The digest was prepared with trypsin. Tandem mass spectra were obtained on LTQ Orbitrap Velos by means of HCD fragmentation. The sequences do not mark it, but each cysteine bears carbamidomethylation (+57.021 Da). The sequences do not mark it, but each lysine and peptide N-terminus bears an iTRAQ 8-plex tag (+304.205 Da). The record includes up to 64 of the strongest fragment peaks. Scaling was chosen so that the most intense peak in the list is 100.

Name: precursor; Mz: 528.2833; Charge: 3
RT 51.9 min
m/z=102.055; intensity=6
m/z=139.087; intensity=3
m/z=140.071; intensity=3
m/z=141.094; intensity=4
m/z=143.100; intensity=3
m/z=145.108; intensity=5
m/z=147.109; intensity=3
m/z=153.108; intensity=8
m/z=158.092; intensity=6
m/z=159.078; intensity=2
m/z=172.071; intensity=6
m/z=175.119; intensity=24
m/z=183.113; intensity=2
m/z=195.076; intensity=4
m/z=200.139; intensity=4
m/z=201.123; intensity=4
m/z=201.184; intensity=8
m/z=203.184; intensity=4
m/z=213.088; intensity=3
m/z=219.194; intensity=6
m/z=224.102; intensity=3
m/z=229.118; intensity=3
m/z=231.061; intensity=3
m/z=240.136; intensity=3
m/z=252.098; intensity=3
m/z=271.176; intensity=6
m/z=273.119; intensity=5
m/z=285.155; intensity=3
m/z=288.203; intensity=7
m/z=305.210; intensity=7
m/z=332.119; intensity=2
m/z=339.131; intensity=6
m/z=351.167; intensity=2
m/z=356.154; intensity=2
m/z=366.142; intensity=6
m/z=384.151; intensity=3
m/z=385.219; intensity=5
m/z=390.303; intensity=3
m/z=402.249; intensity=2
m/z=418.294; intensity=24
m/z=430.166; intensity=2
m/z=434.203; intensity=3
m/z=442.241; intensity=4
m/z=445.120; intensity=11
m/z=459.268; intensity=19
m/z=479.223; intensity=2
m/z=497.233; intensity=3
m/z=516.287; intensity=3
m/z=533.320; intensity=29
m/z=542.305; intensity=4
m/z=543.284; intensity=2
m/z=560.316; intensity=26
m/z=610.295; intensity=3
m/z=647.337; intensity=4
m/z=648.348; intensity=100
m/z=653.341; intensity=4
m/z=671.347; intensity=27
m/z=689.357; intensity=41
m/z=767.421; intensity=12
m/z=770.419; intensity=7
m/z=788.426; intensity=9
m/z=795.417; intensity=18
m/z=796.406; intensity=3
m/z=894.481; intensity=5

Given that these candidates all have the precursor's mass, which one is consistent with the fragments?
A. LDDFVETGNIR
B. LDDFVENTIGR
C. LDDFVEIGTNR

Answer: A

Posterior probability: 99%
Annotation: 175.119 y1 +R | 288.203 y2 +I | 402.249 y3 +N | 459.268 y4 +G | 560.316 y5 +T | 689.357 y6 +E | 788.426 y7 +V | 418.294 b1 +L | 533.320 b2 +D | 648.348 b3 +D | 795.417 b4 +F | 894.481 b5 +V | 158.092 y1-NH3 | 271.176 y2-NH3 | 385.219 y3-NH3 | 442.241 y4-NH3 | 542.305 y5-H2O | 543.284 y5-NH3 | 671.347 y6-H2O | 770.419 y7-H2O | 390.303 a1 | 767.421 a4 | 159.078 int TG | 172.071 int GN | 201.123 int VE-CO | 229.118 int VE | 231.061 int DD | 273.119 int TGN | 285.155 int GNI | 102.055 immonium E | 305.210 cleaved tag | 796.406 b4 M+1